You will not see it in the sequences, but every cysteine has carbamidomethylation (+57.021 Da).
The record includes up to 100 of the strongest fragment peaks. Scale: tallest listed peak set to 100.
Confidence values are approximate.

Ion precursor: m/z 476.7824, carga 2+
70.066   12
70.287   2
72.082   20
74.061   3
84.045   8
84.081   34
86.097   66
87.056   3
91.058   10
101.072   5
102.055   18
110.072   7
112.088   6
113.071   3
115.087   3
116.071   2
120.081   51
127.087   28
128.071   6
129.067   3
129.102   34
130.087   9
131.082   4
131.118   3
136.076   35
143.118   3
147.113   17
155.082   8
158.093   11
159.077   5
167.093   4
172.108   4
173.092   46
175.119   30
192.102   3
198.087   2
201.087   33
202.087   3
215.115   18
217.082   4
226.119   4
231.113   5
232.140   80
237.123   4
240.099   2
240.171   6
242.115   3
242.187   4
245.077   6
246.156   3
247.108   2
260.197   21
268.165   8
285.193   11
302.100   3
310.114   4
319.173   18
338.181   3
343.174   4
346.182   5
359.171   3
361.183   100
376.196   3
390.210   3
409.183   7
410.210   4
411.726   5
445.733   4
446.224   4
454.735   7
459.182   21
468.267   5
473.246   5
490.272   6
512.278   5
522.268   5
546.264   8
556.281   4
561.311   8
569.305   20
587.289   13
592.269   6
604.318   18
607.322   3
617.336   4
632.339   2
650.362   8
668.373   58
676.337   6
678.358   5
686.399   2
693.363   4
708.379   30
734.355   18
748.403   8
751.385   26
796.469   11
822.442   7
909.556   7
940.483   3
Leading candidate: IK(carb)VGHDLK 0.50; alternatively (carb)-IKVGHDLK 0.25; alternatively something unlisted 0.25
Same sequence; the site is what is uncertain.
Precursor neutral mass: 951.550 Da
Matched peaks (top candidate):
147.11 → y1
260.20 → y2
512.28 → y4
569.31 → y5
668.37 → y6
285.19 → b2
693.36 → b6
129.10 → y1-H2O
130.09 → y1-NH3
242.19 → y2-H2O
650.36 → y6-H2O
822.44 → y7-NH3
411.73 → y7-NH3++
268.17 → b2-NH3
561.31 → b5-NH3
676.34 → b6-NH3
338.18 → b6-H2O++
468.27 → prec-NH3++
310.11 → internal GHD
409.18 → internal VGHD
72.08 → imm. V
84.08 → imm. K-NH3
86.10 → imm. L/I
110.07 → imm. H

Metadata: The biological source of the sample is Pseudomonas aeruginosa BWHPSA046. Digestion of the proteins employed trypsin. Which instrument? Q Exactive Plus. Fragment m/z values are singly charged equivalents where a charge could be assigned, and as recorded otherwise.